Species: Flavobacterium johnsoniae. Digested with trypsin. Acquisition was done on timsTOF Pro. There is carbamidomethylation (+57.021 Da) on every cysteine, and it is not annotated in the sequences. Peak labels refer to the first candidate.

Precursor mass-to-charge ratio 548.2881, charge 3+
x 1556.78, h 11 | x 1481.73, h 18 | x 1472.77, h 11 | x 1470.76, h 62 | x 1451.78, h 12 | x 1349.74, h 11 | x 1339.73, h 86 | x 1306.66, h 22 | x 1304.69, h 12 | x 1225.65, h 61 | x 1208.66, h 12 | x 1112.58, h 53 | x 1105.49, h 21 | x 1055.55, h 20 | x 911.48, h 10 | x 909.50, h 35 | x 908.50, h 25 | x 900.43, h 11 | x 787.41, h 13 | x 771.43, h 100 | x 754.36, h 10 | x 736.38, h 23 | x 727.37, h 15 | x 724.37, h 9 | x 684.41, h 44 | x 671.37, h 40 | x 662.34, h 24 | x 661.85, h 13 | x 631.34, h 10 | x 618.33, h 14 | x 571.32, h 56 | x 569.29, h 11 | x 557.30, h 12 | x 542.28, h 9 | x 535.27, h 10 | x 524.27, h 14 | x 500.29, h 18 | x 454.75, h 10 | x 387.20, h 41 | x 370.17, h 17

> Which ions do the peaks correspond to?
{"387.20": "y3 +PDR", "500.29": "y4 +I", "571.32": "y5 +A", "684.41": "y6 +L", "771.43": "y7 +S", "908.50": "y8 +H", "454.75": "y8(2+)", "1055.55": "y9 +F", "1112.58": "y10 +G", "1225.65": "y11 +L", "1339.73": "y12 +N", "1470.76": "y13 +M", "370.17": "y3-NH3", "1208.66": "y11-NH3", "661.85": "y12-NH3(2+)", "727.37": "y13-NH3(2+)", "542.28": "p-H2O(3+)"}

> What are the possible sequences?
ATMNLGFHSLAIPDR (near certain, 99%)